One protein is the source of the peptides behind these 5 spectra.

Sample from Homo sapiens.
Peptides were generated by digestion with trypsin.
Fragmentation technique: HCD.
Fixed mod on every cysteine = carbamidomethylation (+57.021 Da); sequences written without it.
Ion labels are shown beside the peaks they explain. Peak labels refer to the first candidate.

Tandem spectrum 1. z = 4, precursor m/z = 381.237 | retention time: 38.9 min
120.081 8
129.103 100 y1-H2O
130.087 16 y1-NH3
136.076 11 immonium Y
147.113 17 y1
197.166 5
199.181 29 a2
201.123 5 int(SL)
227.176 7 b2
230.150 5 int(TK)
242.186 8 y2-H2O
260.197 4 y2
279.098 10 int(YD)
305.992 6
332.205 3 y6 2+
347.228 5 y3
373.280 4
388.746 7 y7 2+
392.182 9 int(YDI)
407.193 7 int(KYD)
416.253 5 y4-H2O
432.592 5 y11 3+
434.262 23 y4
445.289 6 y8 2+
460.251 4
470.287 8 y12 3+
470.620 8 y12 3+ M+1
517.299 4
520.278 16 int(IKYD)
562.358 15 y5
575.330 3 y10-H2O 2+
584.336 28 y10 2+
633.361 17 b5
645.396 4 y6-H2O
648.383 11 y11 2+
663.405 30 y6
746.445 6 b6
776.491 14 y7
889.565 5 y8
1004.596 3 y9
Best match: IIKYDILTKSSLK (prob. 0.99)

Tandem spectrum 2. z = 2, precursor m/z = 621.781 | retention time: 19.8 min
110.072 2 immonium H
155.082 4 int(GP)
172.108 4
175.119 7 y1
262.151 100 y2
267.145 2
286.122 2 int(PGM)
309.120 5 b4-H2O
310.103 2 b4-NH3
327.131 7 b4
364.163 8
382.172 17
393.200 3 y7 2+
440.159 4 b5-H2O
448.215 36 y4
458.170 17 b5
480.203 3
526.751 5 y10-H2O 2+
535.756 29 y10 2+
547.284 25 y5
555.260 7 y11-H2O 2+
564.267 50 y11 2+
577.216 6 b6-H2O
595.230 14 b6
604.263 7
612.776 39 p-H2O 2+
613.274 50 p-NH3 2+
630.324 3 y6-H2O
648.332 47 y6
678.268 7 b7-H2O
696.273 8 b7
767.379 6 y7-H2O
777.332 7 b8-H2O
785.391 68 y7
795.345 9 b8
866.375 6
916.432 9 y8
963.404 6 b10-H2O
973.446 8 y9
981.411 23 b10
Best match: N(+0.98)GPGMHTVGESR (prob. 0.99)

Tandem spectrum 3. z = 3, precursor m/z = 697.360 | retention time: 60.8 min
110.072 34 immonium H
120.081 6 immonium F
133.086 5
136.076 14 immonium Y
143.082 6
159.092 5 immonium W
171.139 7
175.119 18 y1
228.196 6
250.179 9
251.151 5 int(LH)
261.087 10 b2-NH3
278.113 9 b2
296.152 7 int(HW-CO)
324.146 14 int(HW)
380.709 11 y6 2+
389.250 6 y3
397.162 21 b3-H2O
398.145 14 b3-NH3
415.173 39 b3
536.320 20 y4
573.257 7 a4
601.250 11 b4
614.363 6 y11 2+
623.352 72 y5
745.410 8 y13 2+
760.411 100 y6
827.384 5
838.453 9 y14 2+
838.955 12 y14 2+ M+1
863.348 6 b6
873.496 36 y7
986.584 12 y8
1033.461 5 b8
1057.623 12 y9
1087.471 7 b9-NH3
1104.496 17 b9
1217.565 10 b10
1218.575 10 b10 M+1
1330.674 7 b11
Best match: YNHWFDGLALLHSFTIR (prob. 0.99)

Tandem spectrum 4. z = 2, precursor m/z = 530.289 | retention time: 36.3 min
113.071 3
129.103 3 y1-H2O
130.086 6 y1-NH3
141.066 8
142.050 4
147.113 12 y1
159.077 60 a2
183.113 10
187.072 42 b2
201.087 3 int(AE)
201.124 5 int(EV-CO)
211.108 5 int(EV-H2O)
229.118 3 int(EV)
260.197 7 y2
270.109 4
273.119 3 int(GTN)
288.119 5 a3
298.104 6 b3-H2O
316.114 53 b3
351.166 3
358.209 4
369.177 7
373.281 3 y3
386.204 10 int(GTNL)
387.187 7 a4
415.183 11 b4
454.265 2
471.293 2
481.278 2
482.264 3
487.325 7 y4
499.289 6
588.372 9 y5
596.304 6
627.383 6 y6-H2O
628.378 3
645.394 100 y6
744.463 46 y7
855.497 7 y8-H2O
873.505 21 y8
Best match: N(+0.98)AEVGTNLIK (prob. 0.99)

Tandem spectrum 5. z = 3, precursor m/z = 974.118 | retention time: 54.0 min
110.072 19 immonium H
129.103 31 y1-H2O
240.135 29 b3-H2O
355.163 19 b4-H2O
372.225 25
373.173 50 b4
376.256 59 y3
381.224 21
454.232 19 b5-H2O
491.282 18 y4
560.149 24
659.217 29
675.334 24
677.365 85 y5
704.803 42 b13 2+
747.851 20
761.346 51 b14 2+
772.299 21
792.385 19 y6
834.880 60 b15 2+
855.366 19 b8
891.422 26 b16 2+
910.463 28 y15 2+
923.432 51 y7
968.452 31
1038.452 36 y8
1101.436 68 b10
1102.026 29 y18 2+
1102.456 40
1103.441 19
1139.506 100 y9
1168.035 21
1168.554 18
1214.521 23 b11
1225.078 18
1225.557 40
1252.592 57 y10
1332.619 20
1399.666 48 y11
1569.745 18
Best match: ASVDVDMHMDLHGLFITDMDWDTKK (prob. 0.99)

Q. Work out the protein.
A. Beta,beta-carotene 15,15'-dioxygenase (BCO1, Q9HAY6).

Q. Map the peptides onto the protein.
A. NGPGMHTVGESR (35-46), YNHWFDGLALLHSFTIR (47-63), NAEVGTNLIK (368-377), IIKYDILTKSSLK (435-447), ASVDVDMHMDLHGLFITDMDWDTKK (503-527).

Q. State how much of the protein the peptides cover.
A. Coverage: 77 of 547 residues, 14%.